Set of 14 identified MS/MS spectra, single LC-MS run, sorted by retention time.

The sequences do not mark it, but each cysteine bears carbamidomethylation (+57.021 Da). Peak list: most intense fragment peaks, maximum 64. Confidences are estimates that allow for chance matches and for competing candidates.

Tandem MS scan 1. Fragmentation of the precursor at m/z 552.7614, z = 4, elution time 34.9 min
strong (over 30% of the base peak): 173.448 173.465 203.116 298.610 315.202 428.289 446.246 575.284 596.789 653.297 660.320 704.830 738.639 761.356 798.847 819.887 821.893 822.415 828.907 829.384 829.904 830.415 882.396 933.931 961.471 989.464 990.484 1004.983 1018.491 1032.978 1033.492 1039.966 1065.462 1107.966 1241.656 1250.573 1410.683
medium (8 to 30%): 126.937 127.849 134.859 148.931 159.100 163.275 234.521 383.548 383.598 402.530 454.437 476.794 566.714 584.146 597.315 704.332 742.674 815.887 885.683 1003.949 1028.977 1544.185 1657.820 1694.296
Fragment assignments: 653.297 = z12++, 882.396 = z16++, 1003.949 = z18++, 203.116 = c2, 446.246 = c4, 575.284 = c5, 704.332 = c6, 1033.492 = c9, 1039.966 = c19++
Interpretation: QGRSEEISESESEETSAPKK
Est. probability: 90%
Next best: none in contention
Monoisotopic mass: 2207.0190 Da | Explained intensity: 15%

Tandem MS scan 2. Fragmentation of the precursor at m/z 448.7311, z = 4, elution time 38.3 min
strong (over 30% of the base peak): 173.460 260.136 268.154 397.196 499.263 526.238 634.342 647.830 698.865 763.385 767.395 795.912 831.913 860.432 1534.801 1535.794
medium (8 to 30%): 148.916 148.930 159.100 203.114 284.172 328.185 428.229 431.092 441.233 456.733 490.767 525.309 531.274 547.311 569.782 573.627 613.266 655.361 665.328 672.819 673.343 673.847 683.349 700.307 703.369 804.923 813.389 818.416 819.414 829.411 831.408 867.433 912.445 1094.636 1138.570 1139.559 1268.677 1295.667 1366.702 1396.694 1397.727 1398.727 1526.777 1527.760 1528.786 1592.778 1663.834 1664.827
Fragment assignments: 284.172 = y2, 829.411 = y7, 268.154 = z2, 397.196 = z3, 526.238 = z4, 613.266 = z5, 700.307 = z6, 813.389 = z7, 912.445 = z8, 456.733 = z8++, 1138.570 = z10, 569.782 = z10++, 647.830 = z11++, 683.349 = z12++, 767.395 = z14++, 795.912 = z15++, 573.627 = z16+++, 203.114 = c2, 260.136 = c3, 428.229 = c5, 499.263 = c6, 655.361 = c7, 328.185 = c7++, 441.233 = c9++, 490.767 = c10++, 547.311 = c11++, 634.342 = c13++, 698.865 = c14++, 763.385 = c15++, 831.913 = c16++, 1139.559 = z10+H, 1295.667 = z11+H, 1366.702 = z12+H
Interpretation: GQGAPAREPVISSEEHK
Est. probability: 99%
Next best: none in contention
Monoisotopic mass: 1790.8911 Da | Explained intensity: 72%

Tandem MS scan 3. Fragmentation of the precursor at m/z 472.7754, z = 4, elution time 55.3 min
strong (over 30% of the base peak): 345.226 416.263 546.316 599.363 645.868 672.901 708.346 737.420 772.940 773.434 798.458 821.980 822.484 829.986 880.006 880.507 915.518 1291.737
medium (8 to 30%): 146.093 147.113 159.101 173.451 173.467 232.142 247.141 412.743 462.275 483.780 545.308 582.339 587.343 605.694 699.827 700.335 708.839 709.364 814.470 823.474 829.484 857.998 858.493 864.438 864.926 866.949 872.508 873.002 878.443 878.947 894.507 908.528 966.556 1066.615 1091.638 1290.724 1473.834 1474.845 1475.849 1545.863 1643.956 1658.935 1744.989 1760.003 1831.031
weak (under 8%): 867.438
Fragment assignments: 147.113 = y1, 232.142 = z2, 345.226 = z3, 416.263 = z4, 545.308 = z5, 798.458 = z7, 966.556 = z9, 483.780 = z9++, 1290.724 = z12, 645.868 = z12++, 821.980 = z15++, 872.508 = z16++, 146.093 = c1, 247.141 = c2, 599.363 = c5, 412.743 = c7++, 462.275 = c8++, 1091.638 = c10, 546.316 = c10++, 672.901 = c12++, 1473.834 = c13, 737.420 = c13++, 772.940 = c14++, 829.484 = c15++, 880.006 = c16++, 1291.737 = z12+H, 1643.956 = z15+H, 823.474 = c7-H, 822.484 = z15++ 13C, 829.986 = c15++ 13C, 873.002 = z16++ 13C, 880.507 = c16++ 13C
Interpretation: QTRPVQPVAPRPEALTK
Est. probability: 99%
Next best: none in contention
Monoisotopic mass: 1887.0690 Da | Explained intensity: 70%

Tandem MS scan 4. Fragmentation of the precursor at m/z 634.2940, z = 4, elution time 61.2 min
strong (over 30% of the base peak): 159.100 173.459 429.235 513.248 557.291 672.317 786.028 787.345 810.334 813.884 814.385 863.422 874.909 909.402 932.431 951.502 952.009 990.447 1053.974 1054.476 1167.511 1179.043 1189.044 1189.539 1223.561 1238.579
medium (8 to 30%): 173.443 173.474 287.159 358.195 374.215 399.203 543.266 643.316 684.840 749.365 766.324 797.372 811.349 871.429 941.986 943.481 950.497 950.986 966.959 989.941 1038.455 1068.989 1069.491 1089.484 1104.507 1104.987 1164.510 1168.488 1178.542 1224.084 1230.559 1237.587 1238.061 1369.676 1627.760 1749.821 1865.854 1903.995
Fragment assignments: 374.215 = y3, 159.100 = z1, 287.159 = z2, 358.195 = z3, 429.235 = z4, 557.291 = z5, 672.317 = z6, 787.345 = z7, 543.266 = z10++, 684.840 = z13++, 749.365 = z14++, 813.884 = z15++, 863.422 = z16++, 1068.989 = z19++, 1104.507 = z20++, 399.203 = c3, 513.248 = c4, 810.334 = c6, 909.402 = c7, 1038.455 = c8, 1167.511 = c9, 874.909 = c15++, 932.431 = c16++, 989.941 = c17++, 1053.974 = c18++, 1089.484 = c19++, 1189.044 = c21++, 1369.676 = z13+H, 1627.760 = z15+H, 814.385 = z15++ 13C, 990.447 = c17++ 13C, 1054.476 = c18++ 13C, 1069.491 = z19++ 13C, 1189.539 = c21++ 13C
Interpretation: YFANCHVEEVSPAARDDQAAQR
Est. probability: 99%
Next best: none in contention
Monoisotopic mass: 2533.1404 Da | Explained intensity: 62%

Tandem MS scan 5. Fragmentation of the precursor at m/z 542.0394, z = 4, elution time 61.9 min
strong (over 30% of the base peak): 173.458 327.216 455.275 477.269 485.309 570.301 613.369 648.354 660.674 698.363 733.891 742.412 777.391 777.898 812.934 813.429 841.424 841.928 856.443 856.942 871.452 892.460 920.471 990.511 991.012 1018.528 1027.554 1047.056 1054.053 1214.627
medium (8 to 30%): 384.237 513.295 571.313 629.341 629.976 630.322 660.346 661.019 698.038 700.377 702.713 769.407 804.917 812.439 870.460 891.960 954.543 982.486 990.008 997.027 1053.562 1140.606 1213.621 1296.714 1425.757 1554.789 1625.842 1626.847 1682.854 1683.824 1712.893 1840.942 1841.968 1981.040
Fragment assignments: 327.216 = z3, 384.237 = z4, 455.275 = z5, 629.341 = z7, 700.377 = z8, 477.269 = z10++, 570.301 = z12++, 648.354 = z13++, 777.391 = z15++, 841.424 = z16++, 990.008 = z19++, 660.346 = z19+++, 698.038 = z20+++, 485.309 = c5, 613.369 = c6, 742.412 = c7, 871.452 = c8, 1027.554 = c9, 1213.621 = c11, 733.891 = c13++, 769.407 = c14++, 856.443 = c16++, 891.960 = c17++, 920.471 = c18++, 1018.528 = c20++, 954.543 = z10+H, 1140.606 = z12+H, 1296.714 = z13+H, 1554.789 = z15+H, 1682.854 = z16+H, 777.898 = z15++ 13C, 841.928 = z16++ 13C, 856.942 = c16++ 13C, 892.460 = c17++ 13C, 1214.627 = c11 13C
Interpretation: GLLPSQEERDARPASSAGVPK
Est. probability: 99%
Next best: none in contention
Monoisotopic mass: 2164.1236 Da | Explained intensity: 65%

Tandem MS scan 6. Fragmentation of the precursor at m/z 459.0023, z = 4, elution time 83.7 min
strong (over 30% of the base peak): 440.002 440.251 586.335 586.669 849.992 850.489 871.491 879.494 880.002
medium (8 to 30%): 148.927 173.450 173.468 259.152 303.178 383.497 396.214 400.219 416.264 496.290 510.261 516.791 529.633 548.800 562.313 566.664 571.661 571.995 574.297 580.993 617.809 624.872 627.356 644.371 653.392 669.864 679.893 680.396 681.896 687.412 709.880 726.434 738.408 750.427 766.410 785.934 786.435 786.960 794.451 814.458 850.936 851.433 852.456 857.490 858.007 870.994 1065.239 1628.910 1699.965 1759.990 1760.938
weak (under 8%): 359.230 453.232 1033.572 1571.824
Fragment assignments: 303.178 = z3, 416.264 = z4, 687.412 = z7, 548.800 = z12++, 669.864 = z14++, 359.230 = c3, 496.290 = c4, 738.408 = c6, 574.297 = c11++, 617.809 = c12++, 709.880 = c14++, 766.410 = c15++, 852.456 = c17++
Interpretation: EVIHLEAGGSHSLALTAK
Est. probability: 90%
Next best: none in contention
Monoisotopic mass: 1831.9792 Da | Explained intensity: 13%

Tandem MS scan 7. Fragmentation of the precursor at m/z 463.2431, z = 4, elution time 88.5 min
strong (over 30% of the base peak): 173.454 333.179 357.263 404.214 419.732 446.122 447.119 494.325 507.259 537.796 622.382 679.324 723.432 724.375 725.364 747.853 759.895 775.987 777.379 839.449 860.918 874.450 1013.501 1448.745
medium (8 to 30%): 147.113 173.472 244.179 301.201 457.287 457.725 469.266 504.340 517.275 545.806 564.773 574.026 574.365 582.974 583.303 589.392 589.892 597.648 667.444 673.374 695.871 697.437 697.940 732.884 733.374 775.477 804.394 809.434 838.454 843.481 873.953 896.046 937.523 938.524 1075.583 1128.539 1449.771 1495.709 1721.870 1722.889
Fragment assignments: 147.113 = y1, 244.179 = z2, 357.263 = z3, 494.325 = z4, 622.382 = z5, 723.432 = z6, 838.454 = z7, 419.732 = z7++, 937.523 = z8, 469.266 = z8++, 537.796 = z9++, 724.375 = z12++, 759.895 = z13++, 809.434 = z14++, 873.953 = z15++, 582.974 = z15+++, 333.179 = c3, 404.214 = c4, 777.379 = c7, 457.725 = c8++, 1013.501 = c9, 507.259 = c9++, 1128.539 = c10, 564.773 = c10++, 679.324 = c12++, 747.853 = c13++, 804.394 = c14++, 583.303 = z15+++ 13C, 938.524 = z8 13C
Interpretation: SEVAFPEHVDTQHLIK
Est. probability: 99%
Next best: none in contention
Monoisotopic mass: 1848.9370 Da | Explained intensity: 58%

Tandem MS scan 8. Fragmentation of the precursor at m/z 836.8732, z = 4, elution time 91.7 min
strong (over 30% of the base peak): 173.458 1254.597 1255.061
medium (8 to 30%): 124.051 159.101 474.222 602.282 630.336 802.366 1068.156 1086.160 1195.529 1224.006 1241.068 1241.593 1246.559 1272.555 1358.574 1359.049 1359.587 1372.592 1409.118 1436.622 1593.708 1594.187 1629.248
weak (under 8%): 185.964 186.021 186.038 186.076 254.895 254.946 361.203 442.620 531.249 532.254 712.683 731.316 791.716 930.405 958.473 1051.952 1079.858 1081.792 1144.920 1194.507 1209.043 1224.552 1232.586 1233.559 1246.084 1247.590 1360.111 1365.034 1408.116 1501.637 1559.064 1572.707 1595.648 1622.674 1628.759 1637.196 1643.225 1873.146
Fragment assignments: 159.101 = z1, 474.222 = z3, 531.249 = z4, 602.282 = z5, 731.316 = z6, 802.366 = z7, 930.405 = z8, 1194.507 = z21++, 1358.574 = z25++, 630.336 = c6, 958.473 = c10, 1272.555 = c24++, 1372.592 = c26++, 1408.116 = c27++, 1436.622 = c28++, 1594.187 = c30++, 532.254 = z4+H
Interpretation: SGSRPQSPSGDAESRGDAAVYCYQAEAGEWR
Est. probability: 90%
Next best: none in contention
Monoisotopic mass: 3343.4548 Da | Explained intensity: 27%

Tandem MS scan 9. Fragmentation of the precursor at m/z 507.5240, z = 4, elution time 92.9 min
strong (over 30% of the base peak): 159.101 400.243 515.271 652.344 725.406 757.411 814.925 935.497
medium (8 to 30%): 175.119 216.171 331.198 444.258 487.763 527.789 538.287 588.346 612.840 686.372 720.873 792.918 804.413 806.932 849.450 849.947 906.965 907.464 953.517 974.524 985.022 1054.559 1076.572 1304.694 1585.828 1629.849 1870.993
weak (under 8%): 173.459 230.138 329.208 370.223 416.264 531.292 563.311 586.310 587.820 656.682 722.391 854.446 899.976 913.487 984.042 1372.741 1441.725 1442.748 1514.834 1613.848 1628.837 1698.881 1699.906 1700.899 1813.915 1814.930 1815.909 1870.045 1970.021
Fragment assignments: 175.119 = y1, 416.264 = y4, 531.292 = y5, 159.101 = z1, 230.138 = z2, 329.208 = z3, 400.243 = z4, 515.271 = z5, 586.310 = z6, 804.413 = z8, 974.524 = z10, 487.763 = z10++, 538.287 = z11++, 587.820 = z12++, 652.344 = z13++, 720.873 = z14++, 849.450 = z16++, 906.965 = z17++, 216.171 = c2, 331.198 = c3, 588.346 = c5, 725.406 = c6, 854.446 = c7, 953.517 = c8, 1054.559 = c9, 527.789 = c9++, 563.311 = c10++, 612.840 = c11++, 686.372 = c12++, 757.411 = c14++, 1628.837 = c15, 814.925 = c15++, 899.976 = c17++, 935.497 = c18++, 1076.572 = z11+H, 1304.694 = z13+H, 1813.915 = z17+H, 1698.881 = c16-H, 849.947 = z16++ 13C, 907.464 = z17++ 13C, 1814.930 = z17+H 13C
Interpretation: VVDTRHEVTAVFAADAVAR
Est. probability: 99%
Next best: none in contention
Monoisotopic mass: 2026.0596 Da | Explained intensity: 81%

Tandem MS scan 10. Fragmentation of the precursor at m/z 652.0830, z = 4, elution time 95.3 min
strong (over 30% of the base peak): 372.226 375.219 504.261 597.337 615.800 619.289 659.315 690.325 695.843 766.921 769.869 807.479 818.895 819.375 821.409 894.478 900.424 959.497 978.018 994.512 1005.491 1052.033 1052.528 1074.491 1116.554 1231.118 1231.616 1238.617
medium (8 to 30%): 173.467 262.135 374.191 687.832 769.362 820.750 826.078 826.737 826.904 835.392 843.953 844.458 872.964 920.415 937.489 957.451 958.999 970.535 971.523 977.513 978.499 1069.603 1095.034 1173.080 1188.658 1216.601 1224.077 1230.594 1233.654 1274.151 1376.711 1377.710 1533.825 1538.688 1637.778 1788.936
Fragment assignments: 835.392 = y7, 262.135 = z2, 375.219 = z3, 504.261 = z4, 619.289 = z5, 690.325 = z6, 819.375 = z7, 920.415 = z8, 1074.491 = z10, 1230.594 = z11, 615.800 = z11++, 659.315 = z12++, 687.832 = z13++, 769.362 = z14++, 818.895 = z15++, 900.424 = z16++, 1005.491 = z18++, 820.750 = z22+++, 372.226 = c3, 597.337 = c5, 807.479 = c7, 970.535 = c8, 1069.603 = c9, 1376.711 = c12, 766.921 = c13++, 843.953 = c15++, 894.478 = c16++, 958.999 = c17++, 994.512 = c18++, 1052.033 = c19++, 1116.554 = c20++, 1173.080 = c21++, 1238.617 = c22++, 826.078 = c22+++, 1637.778 = z15+H, 769.869 = z14++ 13C, 844.458 = c15++ 13C, 959.497 = c17++ 13C, 1052.528 = c19++ 13C, 1377.710 = c12 13C
Interpretation: EKPQPIPYVYGSRGPTEADELMK
Est. probability: 99%
Next best: none in contention
Monoisotopic mass: 2604.2894 Da | Explained intensity: 75%

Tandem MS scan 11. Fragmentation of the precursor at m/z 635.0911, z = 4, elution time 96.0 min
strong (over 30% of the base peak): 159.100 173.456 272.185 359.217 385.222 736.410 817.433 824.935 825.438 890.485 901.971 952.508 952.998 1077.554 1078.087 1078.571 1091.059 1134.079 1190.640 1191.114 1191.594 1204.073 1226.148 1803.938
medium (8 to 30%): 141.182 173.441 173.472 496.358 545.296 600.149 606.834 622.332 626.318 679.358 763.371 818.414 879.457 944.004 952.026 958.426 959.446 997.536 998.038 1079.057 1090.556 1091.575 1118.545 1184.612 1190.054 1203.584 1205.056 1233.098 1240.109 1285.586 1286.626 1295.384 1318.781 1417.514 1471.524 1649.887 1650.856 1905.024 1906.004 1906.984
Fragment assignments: 159.100 = z1, 272.185 = z2, 359.217 = z3, 545.296 = z4, 824.935 = z15++, 901.971 = z17++, 952.508 = z18++, 1077.554 = z20++, 817.433 = z23+++, 385.222 = c4, 736.410 = c7, 890.485 = c9, 606.834 = c12++, 997.536 = c20++, 1090.556 = c21++, 1134.079 = c22++, 1190.640 = c23++, 1649.887 = z15+H, 825.438 = z15++ 13C, 998.038 = c20++ 13C, 1091.059 = c21++ 13C
Interpretation: AAPQLHTGPQPPGSLSSRPPWSLR
Est. probability: 90%
Next best: none in contention
Monoisotopic mass: 2536.3299 Da | Explained intensity: 47%

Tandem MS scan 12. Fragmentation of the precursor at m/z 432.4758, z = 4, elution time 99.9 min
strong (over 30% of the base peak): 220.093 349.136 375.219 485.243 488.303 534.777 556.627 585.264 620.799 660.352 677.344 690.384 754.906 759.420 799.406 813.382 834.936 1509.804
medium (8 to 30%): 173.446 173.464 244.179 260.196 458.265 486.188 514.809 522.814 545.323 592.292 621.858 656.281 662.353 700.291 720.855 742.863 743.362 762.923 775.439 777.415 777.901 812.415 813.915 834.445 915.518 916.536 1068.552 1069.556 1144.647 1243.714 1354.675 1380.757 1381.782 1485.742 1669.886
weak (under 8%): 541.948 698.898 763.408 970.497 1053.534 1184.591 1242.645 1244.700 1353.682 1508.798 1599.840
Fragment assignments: 260.196 = y2, 775.439 = y7, 244.179 = z2, 375.219 = z3, 488.303 = z4, 545.323 = z5, 660.352 = z6, 759.420 = z7, 915.518 = z8, 458.265 = z8++, 514.809 = z9++, 621.858 = z11++, 690.384 = z12++, 1508.798 = z13, 754.906 = z13++, 812.415 = z14++, 541.948 = z14+++, 220.093 = c2, 349.136 = c3, 486.188 = c4, 585.264 = c5, 700.291 = c6, 813.382 = c7, 485.243 = c8++, 1068.552 = c9, 534.777 = c9++, 592.292 = c10++, 620.799 = c11++, 1353.682 = c12, 677.344 = c12++, 742.863 = c13++, 799.406 = c14++, 916.536 = z8+H, 1144.647 = z10+H, 1243.714 = z11+H, 1509.804 = z13+H, 743.362 = c13++ 13C, 1069.556 = c9 13C
Interpretation: SDEHVDIRVDGLMLK
Est. probability: 99%
Next best: none in contention
Monoisotopic mass: 1725.8720 Da | Explained intensity: 78%

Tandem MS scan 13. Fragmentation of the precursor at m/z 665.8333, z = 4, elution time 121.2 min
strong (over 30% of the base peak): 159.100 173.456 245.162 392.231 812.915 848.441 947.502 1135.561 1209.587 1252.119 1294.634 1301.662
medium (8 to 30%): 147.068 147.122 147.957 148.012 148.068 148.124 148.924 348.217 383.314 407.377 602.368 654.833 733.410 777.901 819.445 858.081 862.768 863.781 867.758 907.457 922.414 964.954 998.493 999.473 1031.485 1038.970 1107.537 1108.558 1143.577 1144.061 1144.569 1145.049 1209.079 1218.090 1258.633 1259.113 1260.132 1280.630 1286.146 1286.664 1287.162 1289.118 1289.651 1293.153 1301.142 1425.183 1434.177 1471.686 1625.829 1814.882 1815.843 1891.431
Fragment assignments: 159.100 = z1, 777.901 = z13++, 907.457 = z15++, 964.954 = z16++, 1135.561 = z19++, 1209.079 = z20++, 1258.633 = z21++, 245.162 = c2, 392.231 = c3, 602.368 = c5, 733.410 = c6, 848.441 = c7, 947.502 = c8, 1107.537 = c9, 1252.119 = c21++, 1209.587 = z20++ 13C
Interpretation: QVFLPMDVCVQHGVSQEDFLRR
Est. probability: 90%
Next best: none in contention
Monoisotopic mass: 2659.2999 Da | Explained intensity: 40%

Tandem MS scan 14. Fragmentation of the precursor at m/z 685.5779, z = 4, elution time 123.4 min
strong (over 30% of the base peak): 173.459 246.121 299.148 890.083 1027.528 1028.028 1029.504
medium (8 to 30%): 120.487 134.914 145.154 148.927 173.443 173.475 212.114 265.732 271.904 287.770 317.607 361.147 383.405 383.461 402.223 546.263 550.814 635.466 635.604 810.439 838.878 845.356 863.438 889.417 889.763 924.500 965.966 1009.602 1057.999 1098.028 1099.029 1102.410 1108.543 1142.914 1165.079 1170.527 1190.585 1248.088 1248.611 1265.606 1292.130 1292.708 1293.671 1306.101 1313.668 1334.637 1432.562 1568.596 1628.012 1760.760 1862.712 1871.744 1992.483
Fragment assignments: 246.121 = z2, 361.147 = z3, 546.263 = z5, 845.356 = z15++, 1057.999 = z19++, 889.417 = z24+++, 212.114 = c2, 299.148 = c3, 810.439 = c8, 1292.708 = c13, 1098.028 = c20++, 1190.585 = c22++, 1248.088 = c23++
Interpretation: GHSEVVAILQSPGDWMCPVNKGDDK
Est. probability: 90%
Next best: none in contention
Monoisotopic mass: 2738.2792 Da | Explained intensity: 24%

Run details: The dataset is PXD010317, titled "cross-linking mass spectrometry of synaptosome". Organism of origin: Mus musculus. Sample conditions: run type: fraction series; strain: C57BL/6; material: cerebellum; extract: synaptosome fraction; treatment: DSSO cross-linking; fraction: SCX fraction 18. The digesting enzyme was trypsin. Spectra were recorded on LTQ Orbitrap Elite using ETD fragmentation.